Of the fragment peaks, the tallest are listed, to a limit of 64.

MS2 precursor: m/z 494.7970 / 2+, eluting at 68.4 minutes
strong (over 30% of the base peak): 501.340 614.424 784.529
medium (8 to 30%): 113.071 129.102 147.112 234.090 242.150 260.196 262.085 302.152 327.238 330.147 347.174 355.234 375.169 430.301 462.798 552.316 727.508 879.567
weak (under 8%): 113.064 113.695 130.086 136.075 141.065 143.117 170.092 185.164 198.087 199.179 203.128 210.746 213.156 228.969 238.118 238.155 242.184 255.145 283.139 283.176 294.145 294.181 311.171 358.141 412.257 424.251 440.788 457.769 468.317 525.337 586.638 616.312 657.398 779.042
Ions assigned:
147.11  y1
260.20  y2
430.30  y4
501.34  y5
614.42  y6
727.51  y7
784.53  y8
262.09  b2
375.17  b3
616.31  b6
129.10  y1-H2O
130.09  y1-NH3
198.09  b2-CH4SO
311.17  b3-CH4SO
552.32  b6-CH4SO
234.09  a2
347.17  a3
462.80  precursor-CH4SO++
242.15  internal-IAG
355.23  internal-GIIA
Putative peptide: (cam)-M(ox)GIIAGIIK
ID confidence: 0.90
Modifications: carbamidomethylation on the N-terminus and oxidation on M1
Formula: C44H81N11O12S
Monoisotopic mass: 987.5787 Da
Mass error: +0.8 ppm
Explained intensity: 68%
Backbone bonds with an ion: 8 of 8

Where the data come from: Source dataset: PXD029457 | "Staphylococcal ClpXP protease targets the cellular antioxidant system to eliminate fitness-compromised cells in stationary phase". Source species: Staphylococcus aureus. Digestion of the proteins employed trypsin. The spectra were recorded on Orbitrap Fusion Lumos.